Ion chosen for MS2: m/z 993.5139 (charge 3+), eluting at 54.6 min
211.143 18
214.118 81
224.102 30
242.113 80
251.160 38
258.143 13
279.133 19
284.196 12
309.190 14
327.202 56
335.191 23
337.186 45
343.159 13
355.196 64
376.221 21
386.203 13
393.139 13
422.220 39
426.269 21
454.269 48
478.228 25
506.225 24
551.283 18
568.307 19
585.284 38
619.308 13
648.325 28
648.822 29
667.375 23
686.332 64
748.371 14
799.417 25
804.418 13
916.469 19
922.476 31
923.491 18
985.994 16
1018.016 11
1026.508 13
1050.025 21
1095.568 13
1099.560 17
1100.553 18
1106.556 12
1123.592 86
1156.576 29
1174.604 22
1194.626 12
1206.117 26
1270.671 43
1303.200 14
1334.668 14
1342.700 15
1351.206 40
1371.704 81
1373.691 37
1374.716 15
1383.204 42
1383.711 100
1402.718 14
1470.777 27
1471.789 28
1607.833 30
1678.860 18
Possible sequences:
1. (+57.02)-GVPGSIVNVSSM(+15.99)VAHVTFPNLITYSSTK (0.50)
Measured neutral mass: 2977.520 Da
Identified fragments: 335.19 is y3, 422.22 is y4, 585.28 is y5, 686.33 is y6, 799.42 is y7, 1123.59 is y10, 1270.67 is y11, 1470.78 is y13, 1678.86 is y15, 1050.03 is y19^2, 1099.56 is y20^2, 1156.58 is y21^2, 1206.12 is y22^2, 1334.67 is y25^2, 1383.20 is y26^2, 922.48 is y26^3, 214.12 is b2, 568.31 is b6, 667.38 is b7, 1371.70 is b14, 1607.83 is b16, 804.42 is b16^2, 1106.56 is y10-17, 1351.21 is y26-64^2, 224.10 is int(PGS-18), 242.11 is int(PGS), 258.14 is int(GSI), 327.20 is int(IVN), 355.20 is int(PGSI), 426.27 is int(IVNV), 1383.71 is y26^2 13C, 1471.79 is y13 13C

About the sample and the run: Recorded for this sample: material: lung. The proteins underwent trypsin digestion. Peptide fragmentation: HCD.